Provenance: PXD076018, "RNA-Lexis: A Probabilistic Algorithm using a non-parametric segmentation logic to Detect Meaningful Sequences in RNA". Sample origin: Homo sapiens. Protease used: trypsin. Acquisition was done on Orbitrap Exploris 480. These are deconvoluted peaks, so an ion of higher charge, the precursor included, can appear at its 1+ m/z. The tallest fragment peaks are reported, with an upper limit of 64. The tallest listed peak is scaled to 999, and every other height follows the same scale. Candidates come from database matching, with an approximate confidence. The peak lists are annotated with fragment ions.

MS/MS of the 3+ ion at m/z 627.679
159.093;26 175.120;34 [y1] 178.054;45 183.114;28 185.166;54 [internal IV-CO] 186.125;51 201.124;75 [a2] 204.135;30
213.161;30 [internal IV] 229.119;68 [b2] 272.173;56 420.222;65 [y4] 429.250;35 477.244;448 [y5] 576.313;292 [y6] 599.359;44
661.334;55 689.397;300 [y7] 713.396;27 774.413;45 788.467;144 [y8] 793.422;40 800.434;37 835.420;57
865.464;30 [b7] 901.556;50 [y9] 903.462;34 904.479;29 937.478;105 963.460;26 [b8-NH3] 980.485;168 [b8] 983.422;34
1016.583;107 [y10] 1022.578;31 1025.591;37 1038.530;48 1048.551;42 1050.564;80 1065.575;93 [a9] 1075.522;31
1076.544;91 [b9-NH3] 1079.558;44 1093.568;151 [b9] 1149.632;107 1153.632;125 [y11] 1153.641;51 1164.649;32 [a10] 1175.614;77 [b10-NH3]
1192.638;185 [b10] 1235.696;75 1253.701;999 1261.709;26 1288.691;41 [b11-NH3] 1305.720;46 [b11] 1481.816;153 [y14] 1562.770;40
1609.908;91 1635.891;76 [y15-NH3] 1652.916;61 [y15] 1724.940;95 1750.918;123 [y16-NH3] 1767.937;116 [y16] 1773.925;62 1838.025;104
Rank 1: LDK(+43.01)SQIHDIVLVGGSTR
Chance of being right: 0.90
Mods: carbamylation on K3 | Formula: C80H137N25O27 | Share of listed intensity explained: 54% | Protein match: Heat shock cognate 71 kDa protein (HSPA8, P11142) | Location: 326-342 | Species: Homo sapiens | Measured neutral mass: 1880.015 Da